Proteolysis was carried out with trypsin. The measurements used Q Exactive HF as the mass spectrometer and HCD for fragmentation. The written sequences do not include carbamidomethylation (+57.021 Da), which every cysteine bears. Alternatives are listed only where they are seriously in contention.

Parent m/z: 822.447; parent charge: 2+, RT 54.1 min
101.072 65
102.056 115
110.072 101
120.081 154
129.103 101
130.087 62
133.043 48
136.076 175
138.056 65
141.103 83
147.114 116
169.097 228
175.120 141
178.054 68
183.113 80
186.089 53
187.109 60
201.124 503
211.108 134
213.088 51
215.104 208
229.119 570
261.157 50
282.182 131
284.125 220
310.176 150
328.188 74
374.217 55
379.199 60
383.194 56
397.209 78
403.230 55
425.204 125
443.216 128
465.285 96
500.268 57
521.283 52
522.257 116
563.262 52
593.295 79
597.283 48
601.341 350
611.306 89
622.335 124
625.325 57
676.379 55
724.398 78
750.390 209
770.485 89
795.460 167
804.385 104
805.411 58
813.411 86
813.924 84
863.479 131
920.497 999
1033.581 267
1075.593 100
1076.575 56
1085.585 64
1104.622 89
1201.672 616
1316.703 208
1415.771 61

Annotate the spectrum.
y1 at 175.12, y3 at 374.22, y4 at 521.28, y5 at 622.34, y6 at 750.39, y7 at 863.48, y8 at 920.50, y9 at 1033.58, y10 at 1104.62, y11 at 1201.67, y11++ at 601.34, y12 at 1316.70, y13 at 1415.77, b2 at 229.12, b3 at 328.19, b4 at 443.22, b6 at 611.31, b7 at 724.40, b2-H2O at 211.11, b3-H2O at 310.18, b4-H2O at 425.20, b5-H2O at 522.26, b6-H2O at 593.30, a1 at 102.06, a2 at 201.12, precursor-NH3++ at 813.92, int PA-CO at 141.10, int PA at 169.10, int VD-CO at 187.11, int DP at 213.09, int VD at 215.10, int PAI at 282.18, int DPA at 284.13, int VDPA at 383.19, int DPAI at 397.21, Imm-Q at 101.07, Imm-F at 120.08

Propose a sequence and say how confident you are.
EVVDPAIGLQTFQAR
Match confidence: very strong, 99%
Other candidates: none close

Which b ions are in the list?
b2, b3, b4, b6 and b7.